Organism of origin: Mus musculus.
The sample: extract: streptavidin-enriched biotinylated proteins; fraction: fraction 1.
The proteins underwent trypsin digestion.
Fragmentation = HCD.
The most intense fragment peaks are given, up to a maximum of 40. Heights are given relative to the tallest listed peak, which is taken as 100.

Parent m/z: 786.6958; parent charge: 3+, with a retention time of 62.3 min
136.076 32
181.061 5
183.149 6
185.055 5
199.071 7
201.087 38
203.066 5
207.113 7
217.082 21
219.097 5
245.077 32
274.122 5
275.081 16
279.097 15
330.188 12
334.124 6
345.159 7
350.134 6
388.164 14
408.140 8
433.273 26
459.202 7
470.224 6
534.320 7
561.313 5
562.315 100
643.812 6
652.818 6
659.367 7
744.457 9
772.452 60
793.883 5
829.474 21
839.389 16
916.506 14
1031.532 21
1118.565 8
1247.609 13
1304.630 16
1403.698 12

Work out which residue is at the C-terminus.
Alanine (A)

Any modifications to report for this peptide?
Yes. Reportable: a TMTpro tag on the N-terminus and carbamidomethylation on C13.

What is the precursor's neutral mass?
Subtract 1.00728 from the m/z and multiply the result by 3: 2357.066 Da.

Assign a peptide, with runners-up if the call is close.
[+304.2071]-QEPLGSDSEGVNC[+57.0215]LAYDEA (almost certain, 99%)

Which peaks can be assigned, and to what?
562.32 b2
772.45 b4
201.09 y2-H2O
136.08 imm. Y
245.08 internal DE
433.27 b1
1031.53 b7
217.08 internal SE
829.47 b5
275.08 internal NC[+57.0215]
1304.63 b10
279.10 internal YD
916.51 b6
388.16 internal NC[+57.0215]L
1247.61 b9
1403.70 b11
744.46 a4
408.14 internal YDE
1118.57 b8
534.32 a2
345.16 internal C[+57.0215]LA
459.20 internal NC[+57.0215]LA
659.37 b3
199.07 internal SE-H2O
470.22 internal PLGSD
350.13 internal AYD
334.12 y3
185.06 internal SD-H2O
219.10 y2
203.07 internal SD
274.12 internal C[+57.0215]L

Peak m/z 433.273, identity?
m/z 433.273, ion b1, the first residue (Q), charge 1+.